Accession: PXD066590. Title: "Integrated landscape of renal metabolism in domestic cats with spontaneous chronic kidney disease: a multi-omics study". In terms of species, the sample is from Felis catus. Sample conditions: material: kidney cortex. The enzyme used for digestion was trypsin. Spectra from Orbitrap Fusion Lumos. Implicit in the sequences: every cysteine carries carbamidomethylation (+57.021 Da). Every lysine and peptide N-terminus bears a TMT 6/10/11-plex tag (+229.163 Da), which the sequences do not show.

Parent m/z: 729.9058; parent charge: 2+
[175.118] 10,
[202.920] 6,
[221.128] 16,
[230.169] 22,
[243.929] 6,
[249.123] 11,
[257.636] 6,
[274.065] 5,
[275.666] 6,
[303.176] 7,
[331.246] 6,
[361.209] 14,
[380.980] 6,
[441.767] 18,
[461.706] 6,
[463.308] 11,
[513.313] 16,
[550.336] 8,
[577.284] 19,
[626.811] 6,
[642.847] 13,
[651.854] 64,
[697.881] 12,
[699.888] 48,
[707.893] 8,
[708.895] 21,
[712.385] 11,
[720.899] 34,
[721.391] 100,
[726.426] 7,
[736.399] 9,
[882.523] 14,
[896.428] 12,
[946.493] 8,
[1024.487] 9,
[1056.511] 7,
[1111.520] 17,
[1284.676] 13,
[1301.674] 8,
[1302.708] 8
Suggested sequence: MTDNVRPLQR (confident, 98%)
Calculated monoisotopic mass: 1457.7976 Da
Share of listed intensity explained: 46%
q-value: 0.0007
From protein: Carbonic anhydrase (CA4, A0ABI7XS31)
Location: 267-276
Precursor neutral mass: 1457.797 Da
Order not fixed by the main ion series: T2-D3, N4-R6, P7-L8
Fragment ions: 175.12 y1 | 230.17 whole tag | 303.18 y2 | 361.21 b1 | 441.77 y7^2 | 513.31 y4 | 577.28 b3 | 642.85 b9^2 | 720.90 parent-H2O^2 | 721.39 parent-NH3^2 | 882.52 y7 | 946.49 b6 | 1284.68 b9